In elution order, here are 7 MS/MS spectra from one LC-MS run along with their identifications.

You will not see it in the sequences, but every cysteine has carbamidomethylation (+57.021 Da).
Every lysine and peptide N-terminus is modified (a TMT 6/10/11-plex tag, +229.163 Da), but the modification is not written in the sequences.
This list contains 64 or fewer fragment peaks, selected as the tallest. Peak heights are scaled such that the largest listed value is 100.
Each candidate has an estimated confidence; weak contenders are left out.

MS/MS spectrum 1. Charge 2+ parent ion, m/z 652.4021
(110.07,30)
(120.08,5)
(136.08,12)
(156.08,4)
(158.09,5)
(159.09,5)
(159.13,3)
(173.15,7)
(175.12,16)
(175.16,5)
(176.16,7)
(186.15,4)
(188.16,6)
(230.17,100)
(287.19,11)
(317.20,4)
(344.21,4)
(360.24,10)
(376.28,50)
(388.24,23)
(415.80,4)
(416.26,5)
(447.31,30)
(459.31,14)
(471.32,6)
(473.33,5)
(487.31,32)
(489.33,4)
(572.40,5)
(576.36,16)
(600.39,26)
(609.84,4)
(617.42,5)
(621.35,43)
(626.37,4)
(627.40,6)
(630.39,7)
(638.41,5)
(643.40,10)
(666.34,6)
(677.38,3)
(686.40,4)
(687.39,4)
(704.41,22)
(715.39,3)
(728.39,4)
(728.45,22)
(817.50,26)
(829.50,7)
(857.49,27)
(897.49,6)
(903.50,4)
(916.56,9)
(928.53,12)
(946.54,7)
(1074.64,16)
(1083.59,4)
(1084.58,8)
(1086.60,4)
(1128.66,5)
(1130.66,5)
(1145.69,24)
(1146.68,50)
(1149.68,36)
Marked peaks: 376.28 [y1 +K]; 447.31 [y2 +A]; 576.36 [y3 +E]; 704.41 [y4 +Q]; 817.50 [y5 +L]; 916.56 [y6 +V]; 287.19 [b1 +G]; 388.24 [b2 +T]; 487.31 [b3 +V]; 600.39 [b4 +L]; 728.45 [b5 +Q]; 857.49 [b6 +E]; 928.53 [b7 +A]; 686.40 [y4-H2O]; 687.39 [y4-NH3]; 360.24 [a2]; 459.31 [a3]; 572.40 [a4]; 829.50 [a6]; 643.40 [precursor-H2O^2+]; 230.17 [whole tag]
Possible sequences:
  GTVLQEAK, probability 99%
PTMs: only the fixed ones
Elemental formula: C52[13C]8H104N12[15N]2O17
Monoisotopic mass: 1302.7913 Da
Backbone bonds with an ion: 7 of 7
Protein match: Scavenger receptor class B member 1 (Scarb1, Q61009)
Measured neutral mass: 1302.790 Da
Stretches of unproven order: none

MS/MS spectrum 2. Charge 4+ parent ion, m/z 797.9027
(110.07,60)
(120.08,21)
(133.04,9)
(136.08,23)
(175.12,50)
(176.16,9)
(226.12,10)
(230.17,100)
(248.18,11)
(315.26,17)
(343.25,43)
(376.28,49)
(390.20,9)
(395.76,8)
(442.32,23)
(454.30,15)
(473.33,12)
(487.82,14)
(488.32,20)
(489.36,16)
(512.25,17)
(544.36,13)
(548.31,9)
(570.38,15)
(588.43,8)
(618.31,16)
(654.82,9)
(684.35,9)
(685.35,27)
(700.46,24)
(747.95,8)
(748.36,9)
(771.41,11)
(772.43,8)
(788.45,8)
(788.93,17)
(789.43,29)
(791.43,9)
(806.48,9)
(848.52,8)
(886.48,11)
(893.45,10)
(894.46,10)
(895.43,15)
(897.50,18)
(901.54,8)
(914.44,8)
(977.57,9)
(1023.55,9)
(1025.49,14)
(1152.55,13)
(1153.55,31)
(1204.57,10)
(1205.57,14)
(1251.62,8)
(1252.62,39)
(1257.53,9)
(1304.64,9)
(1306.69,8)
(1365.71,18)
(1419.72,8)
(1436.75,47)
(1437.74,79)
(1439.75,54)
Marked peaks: 175.12 [y1 +R]; 1023.55 [y8]; 1306.69 [y11 +PSV]; 343.25 [b1 +I]; 771.41 [b5]; 512.25 [b7^2+ +HD]; 654.82 [b10^2+ +LGD]; 390.20 [y6-NH3^2+]; 893.45 [y7-NH3]; 1025.49 [b18-NH3^2+]; 315.26 [a1]; 110.07 [immonium H]; 120.08 [immonium F]; 230.17 [whole tag]; 894.46 [y7-NH3 iso1]
Possible sequences:
  IAQNDHDLGDTSTVADPSVINHLFSHR, probability 90%
PTMs: only the fixed ones
Elemental formula: C134[13C]4H215N40[15N]O46
Monoisotopic mass: 3187.5849 Da
Backbone bonds with an ion: 7 of 26
Protein match: Acetyl-coenzyme A synthetase, cytoplasmic (Acss2, Q9QXG4)
Measured neutral mass: 3187.582 Da
Stretches of unproven order: A2-D5, H6-D7, L8-D10, T11-D16, P17-V19, I20-H26

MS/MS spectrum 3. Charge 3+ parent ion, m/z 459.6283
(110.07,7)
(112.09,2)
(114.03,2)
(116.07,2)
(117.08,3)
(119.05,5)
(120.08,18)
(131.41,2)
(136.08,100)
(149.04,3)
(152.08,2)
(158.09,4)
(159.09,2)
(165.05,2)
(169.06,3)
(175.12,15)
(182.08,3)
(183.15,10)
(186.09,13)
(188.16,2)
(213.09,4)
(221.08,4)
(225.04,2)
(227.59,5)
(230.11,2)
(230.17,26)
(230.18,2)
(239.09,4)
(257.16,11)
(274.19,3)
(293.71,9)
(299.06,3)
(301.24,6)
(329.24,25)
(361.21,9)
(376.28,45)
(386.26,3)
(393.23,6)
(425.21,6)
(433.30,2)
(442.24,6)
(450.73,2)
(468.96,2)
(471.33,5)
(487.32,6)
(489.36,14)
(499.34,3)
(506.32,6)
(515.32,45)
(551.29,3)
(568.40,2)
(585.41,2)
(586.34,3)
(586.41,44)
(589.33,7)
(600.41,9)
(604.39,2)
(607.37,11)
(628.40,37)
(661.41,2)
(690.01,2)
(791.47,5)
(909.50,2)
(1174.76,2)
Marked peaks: 376.28 [y1 +K]; 489.36 [y2 +I]; 586.41 [y3 +P]; 293.71 [y3^2+]; 329.24 [b1 +V]; 515.32 [b2 +W]; 628.40 [b3 +I]; 791.47 [b4 +Y]; 568.40 [y3-H2O]; 301.24 [a1]; 487.32 [a2]; 600.41 [a3]; 136.08 [immonium Y]; 159.09 [immonium W]; 230.17 [whole tag]
Possible sequences:
  VWIYPIK, probability 98%
PTMs: only the fixed ones
Elemental formula: C64[13C]8H111N11[15N]2O13
Monoisotopic mass: 1375.8633 Da
Backbone bonds with an ion: 6 of 6
Protein match: Mitochondrial amidoxime reducing component 2 (Mtarc2, Q922Q1)
Measured neutral mass: 1375.863 Da
Stretches of unproven order: none

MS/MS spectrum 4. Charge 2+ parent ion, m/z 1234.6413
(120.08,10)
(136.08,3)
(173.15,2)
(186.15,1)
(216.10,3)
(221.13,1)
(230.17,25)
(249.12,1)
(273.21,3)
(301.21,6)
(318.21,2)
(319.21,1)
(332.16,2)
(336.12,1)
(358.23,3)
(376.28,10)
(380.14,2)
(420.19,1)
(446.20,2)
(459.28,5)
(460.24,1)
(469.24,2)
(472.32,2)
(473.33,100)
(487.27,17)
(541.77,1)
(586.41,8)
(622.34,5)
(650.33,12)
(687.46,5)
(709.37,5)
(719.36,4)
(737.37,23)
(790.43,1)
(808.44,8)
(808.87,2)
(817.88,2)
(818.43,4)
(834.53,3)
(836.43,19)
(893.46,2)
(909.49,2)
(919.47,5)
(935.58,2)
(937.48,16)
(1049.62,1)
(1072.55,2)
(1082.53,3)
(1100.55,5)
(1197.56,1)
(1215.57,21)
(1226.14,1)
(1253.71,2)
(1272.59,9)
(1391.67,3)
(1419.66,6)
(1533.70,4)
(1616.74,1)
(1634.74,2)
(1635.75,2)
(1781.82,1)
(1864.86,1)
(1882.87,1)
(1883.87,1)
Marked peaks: 376.28 [y1 +K]; 473.33 [y2 +P]; 586.41 [y3 +I]; 687.46 [y4 +T]; 834.53 [y5 +F]; 935.58 [y6 +T]; 1049.62 [y7 +N]; 1253.71 [y9 +GF]; 301.21 [b1 +A]; 358.23 [b2 +G]; 487.27 [b3 +E]; 650.33 [b4 +Y]; 737.37 [b5 +S]; 836.43 [b6 +V]; 937.48 [b7 +T]; 1100.55 [b8 +Y]; 1215.57 [b9 +D]; 1272.59 [b10 +G]; 1419.66 [b11 +F]; 1533.70 [b12 +N]; 1634.74 [b13 +T]; 1781.82 [b14 +F]; 1882.87 [b15 +T]; 719.36 [b5-H2O]; 919.47 [b7-H2O]; 1082.53 [b8-H2O]; 1197.56 [b9-H2O]; 1616.74 [b13-H2O]; 1864.86 [b15-H2O]; 273.21 [a1]; 459.28 [a3]; 622.34 [a4]; 709.37 [a5]; 808.44 [a6]; 909.49 [a7]; 1072.55 [a8]; 1391.67 [a11]; 1226.14 [precursor-NH3^2+]; 216.10 [int(NT)]; 221.13 [int(TF-CO)]; 249.12 [int(TF)]; 336.12 [int(YDG)]; 380.14 [int(EYS)]; 420.19 [int(GFNT)]; 120.08 [immonium F]; 136.08 [immonium Y]; 230.17 [whole tag]; 1635.75 [b13 iso1]; 1883.87 [b15 iso1]
Possible sequences:
  AGEYSVTYDGFNTFTIPK, probability 99%
PTMs: only the fixed ones
Elemental formula: C109[13C]8H172N22[15N]2O34
Monoisotopic mass: 2467.2677 Da
Backbone bonds with an ion: 17 of 17
Measured neutral mass: 2467.268 Da
Stretches of unproven order: none

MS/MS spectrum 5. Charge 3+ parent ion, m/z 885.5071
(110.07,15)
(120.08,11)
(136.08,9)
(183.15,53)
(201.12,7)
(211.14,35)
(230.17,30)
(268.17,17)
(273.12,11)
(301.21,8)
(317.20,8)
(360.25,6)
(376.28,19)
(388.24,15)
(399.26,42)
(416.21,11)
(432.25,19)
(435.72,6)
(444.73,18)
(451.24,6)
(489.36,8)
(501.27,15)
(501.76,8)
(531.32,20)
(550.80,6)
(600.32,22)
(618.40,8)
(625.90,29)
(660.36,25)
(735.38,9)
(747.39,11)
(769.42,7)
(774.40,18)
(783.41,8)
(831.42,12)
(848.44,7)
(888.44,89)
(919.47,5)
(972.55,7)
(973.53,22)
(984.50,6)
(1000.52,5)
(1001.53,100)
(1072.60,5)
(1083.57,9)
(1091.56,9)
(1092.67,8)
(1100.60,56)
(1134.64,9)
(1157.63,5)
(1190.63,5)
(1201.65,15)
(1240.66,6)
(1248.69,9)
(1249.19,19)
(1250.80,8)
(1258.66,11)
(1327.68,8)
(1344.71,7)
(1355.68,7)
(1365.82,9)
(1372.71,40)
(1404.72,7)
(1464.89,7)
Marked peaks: 376.28 [y1 +K]; 489.36 [y2 +I]; 618.40 [y3 +E]; 1250.80 [y7]; 625.90 [y7^2+]; 1365.82 [y8 +D]; 1464.89 [y9 +V]; 317.20 [b1 +S]; 388.24 [b2 +A]; 600.32 [b4 +PD]; 747.39 [b5 +F]; 848.44 [b6 +T]; 919.47 [b7 +A]; 1091.56 [b9 +TA]; 1190.63 [b10 +V]; 1404.72 [b12 +VD]; 1083.57 [b17^2+]; 360.25 [a2]; 120.08 [immonium F]; 230.17 [whole tag]
Possible sequences:
  SAPDFTATAVVDGAFKEIK, probability 99%
PTMs: only the fixed ones
Elemental formula: C113[13C]12H199N24[15N]3O35
Monoisotopic mass: 2653.4936 Da
Backbone bonds with an ion: 13 of 18
Protein match: Peroxiredoxin-2 (Prdx2, Q61171)
Measured neutral mass: 2653.499 Da
Stretches of unproven order: P3-D4, T8-A9, G13-K16
Another precursor seems to contribute: AMVENGGLVTGNPLGI [z=2] - 399.26 [y4]; 432.25 [b2]; 531.32 [b3]; 660.36 [b4]; 774.40 [b5]; 831.42 [b6]; 888.44 [b7]; 1001.53 [b8]; 1100.60 [b9]; 1201.65 [b10]; 1258.66 [b11]; 1372.71 [b12]

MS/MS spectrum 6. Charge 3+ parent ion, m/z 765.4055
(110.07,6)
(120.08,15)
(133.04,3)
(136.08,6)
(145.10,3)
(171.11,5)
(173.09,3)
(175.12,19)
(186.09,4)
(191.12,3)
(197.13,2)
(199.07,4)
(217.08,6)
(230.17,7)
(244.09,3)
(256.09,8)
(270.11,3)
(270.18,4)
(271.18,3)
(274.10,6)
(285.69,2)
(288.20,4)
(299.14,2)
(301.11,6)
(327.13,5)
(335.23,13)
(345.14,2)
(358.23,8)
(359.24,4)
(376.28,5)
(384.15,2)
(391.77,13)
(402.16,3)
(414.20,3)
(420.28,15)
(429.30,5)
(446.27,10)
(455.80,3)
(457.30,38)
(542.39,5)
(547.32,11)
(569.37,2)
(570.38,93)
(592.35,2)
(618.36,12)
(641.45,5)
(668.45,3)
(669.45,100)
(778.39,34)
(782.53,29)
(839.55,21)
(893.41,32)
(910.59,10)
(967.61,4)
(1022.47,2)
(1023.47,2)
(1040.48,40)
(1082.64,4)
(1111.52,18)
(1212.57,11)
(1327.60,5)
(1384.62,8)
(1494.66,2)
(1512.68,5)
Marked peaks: 175.12 [y1 +R]; 288.20 [y2 +L]; 359.24 [y3 +A]; 446.27 [y4 +S]; 547.32 [y5 +T]; 618.36 [y6 +A]; 778.39 [y7 +C]; 893.41 [y8 +D]; 1040.48 [y9 +F]; 1111.52 [y10 +A]; 1212.57 [y11 +T]; 1327.60 [y12 +D]; 1384.62 [y13 +G]; 1512.68 [y15 +GA]; 358.23 [b2 +GA]; 457.30 [b3 +V]; 570.38 [b4 +I]; 669.45 [b5 +V]; 782.53 [b6 +L]; 839.55 [b7 +G]; 910.59 [b8 +A]; 967.61 [b9 +G]; 1082.64 [b10 +D]; 271.18 [y2-NH3]; 1022.47 [y9-H2O]; 1494.66 [y15-H2O]; 429.30 [a3]; 542.39 [a4]; 641.45 [a5]; 145.10 [int(TA-CO)]; 171.11 [int(AV)]; 173.09 [int(TA)]; 186.09 [int(GAG)]; 199.07 [int(DT-H2O)]; 217.08 [int(DT)]; 244.09 [int(AGD)]; 256.09 [int(GDT-H2O)]; 270.18 [int(VLG)]; 274.10 [int(GDT)]; 301.11 [int(GAGD)]; 345.14 [int(AGDT)]; 120.08 [immonium F]; 133.04 [immonium C(cam)]; 230.17 [whole tag]; 1023.47 [y9-H2O iso1]
Possible sequences:
  GAVIVLGAGDTAFDCATSALR, probability 99%
PTMs: only the fixed ones
Elemental formula: C96[13C]4H165N26[15N]O32S
Monoisotopic mass: 2293.1939 Da
Backbone bonds with an ion: 19 of 20
Protein match: Dihydropyrimidine dehydrogenase [NADP(+)] (Dpyd, Q8CHR6)
Measured neutral mass: 2293.195 Da
Stretches of unproven order: G1-A2

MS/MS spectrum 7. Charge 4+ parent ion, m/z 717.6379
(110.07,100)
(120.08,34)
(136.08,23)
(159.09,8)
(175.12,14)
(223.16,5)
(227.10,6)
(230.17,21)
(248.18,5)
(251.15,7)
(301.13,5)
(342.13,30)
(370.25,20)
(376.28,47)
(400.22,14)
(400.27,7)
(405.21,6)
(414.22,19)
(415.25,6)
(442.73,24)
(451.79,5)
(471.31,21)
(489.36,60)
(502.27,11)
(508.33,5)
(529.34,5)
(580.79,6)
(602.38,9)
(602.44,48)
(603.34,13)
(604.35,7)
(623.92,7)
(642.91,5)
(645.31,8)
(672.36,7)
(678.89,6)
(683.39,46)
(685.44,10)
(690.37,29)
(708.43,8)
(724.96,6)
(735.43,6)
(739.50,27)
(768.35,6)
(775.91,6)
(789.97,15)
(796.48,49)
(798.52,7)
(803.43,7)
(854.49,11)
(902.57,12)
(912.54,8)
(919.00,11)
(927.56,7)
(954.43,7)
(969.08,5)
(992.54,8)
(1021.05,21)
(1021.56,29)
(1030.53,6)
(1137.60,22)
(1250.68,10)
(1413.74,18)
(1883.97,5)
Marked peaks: 175.12 [y1 +R]; 529.34 [y5]; 685.44 [y7 +GV]; 798.52 [y8 +L]; 927.56 [y9 +E]; 642.91 [y10^2+ +K]; 708.43 [y11^2+ +M]; 789.97 [y12^2+ +Y]; 854.49 [y13^2+ +E]; 919.00 [y14^2+ +E]; 992.54 [y15^2+ +F]; 1021.05 [y16^2+ +G]; 603.34 [b3 +LME]; 690.37 [b4 +S]; 414.22 [b5^2+ +H]; 442.73 [b6^2+ +G]; 580.79 [b8^2+ +FE]; 645.31 [b9^2+ +E]; 672.36 [b4-H2O]; 405.21 [b5-H2O^2+]; 110.07 [immonium H]; 120.08 [immonium F]; 136.08 [immonium Y]; 230.17 [whole tag]; 1021.56 [y16^2+ iso1]
Possible sequences:
  LMESHGFEEYMKELGVGLALR, probability 99%
PTMs: only the fixed ones
Elemental formula: C123[13C]8H209N29[15N]2O36S2
Monoisotopic mass: 2866.5127 Da
Backbone bonds with an ion: 14 of 20
Protein match: Fatty acid-binding protein 5 (Fabp5, Q05816)
Measured neutral mass: 2866.522 Da
Stretches of unproven order: L1-E3, G15-V16, G17-L20
Another precursor seems to contribute: GLAPDLPEDLYHLIK [z=3] - 376.28 [y1]; 400.27 [b2]; 471.31 [b3]; 489.36 [y2]; 602.44 [y3]; 683.39 [b5]; 739.50 [y4]; 796.48 [b6]; 902.57 [y5]; 1137.60 [b9]; 1250.68 [b10]; 1413.74 [b11]

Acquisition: The sample was taken from Mus musculus. Sample conditions: strain: C57BL/6N; sex: male and female mixed in TMT set. Proteins were proteolysed with trypsin. These are HCD spectra acquired on Orbitrap Exploris 240.